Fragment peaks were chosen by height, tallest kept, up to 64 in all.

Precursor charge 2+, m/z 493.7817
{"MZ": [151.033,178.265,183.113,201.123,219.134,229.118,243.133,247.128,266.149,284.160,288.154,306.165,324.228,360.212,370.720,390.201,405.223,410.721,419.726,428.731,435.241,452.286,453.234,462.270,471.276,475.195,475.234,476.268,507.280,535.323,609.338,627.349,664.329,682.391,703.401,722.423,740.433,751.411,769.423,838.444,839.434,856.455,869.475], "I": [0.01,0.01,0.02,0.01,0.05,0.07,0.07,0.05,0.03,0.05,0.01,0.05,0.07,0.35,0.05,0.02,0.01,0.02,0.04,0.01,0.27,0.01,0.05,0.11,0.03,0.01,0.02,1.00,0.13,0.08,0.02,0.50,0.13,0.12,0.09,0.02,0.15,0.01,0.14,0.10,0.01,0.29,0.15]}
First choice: PSVPVFLEV
How sure: 99%
Other possibilities: -
PTMs: none
Molecular formula: C48H75N9O13
Monoisotopic mass: 985.5484 Da
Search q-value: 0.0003
Protein: BBSome complex member BBS1 (BBS1, Q8NFJ9)
Taxon: Homo sapiens
Measured neutral mass: 985.549 Da
Order taken from the database: P1-V3, P4-V5
Matched peaks: y2-H2O+ at 229.118; y2+ at 247.128; b3-H2O+ at 266.149; b3+ at 284.160; y3+ at 360.212; internal FLE at 390.201; b5-H2O+ at 462.270; y4+ at 507.280; b6-H2O+ at 609.338; b6+ at 627.349; y6+ at 703.401; b7-H2O+ at 722.423; b7+ at 740.433; b8+ at 869.475
Probably co-isolated: LPLPNFSSL, 2+, precursor 494.28. Ions: y2+ at 219.134; y3+ at 306.165; b3+ at 324.228; y4+ at 453.234; b5+ at 535.323; y6+ at 664.329; b6+ at 682.391; b7+ at 769.423; b8+ at 856.455

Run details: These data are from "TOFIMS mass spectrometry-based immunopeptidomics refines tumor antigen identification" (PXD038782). Taxon: Homo sapiens. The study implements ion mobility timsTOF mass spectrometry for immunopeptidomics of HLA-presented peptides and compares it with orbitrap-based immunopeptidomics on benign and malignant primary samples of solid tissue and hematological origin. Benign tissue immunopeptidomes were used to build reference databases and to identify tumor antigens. Digestion enzyme: none used. The technique used to fragment the peptides was CID.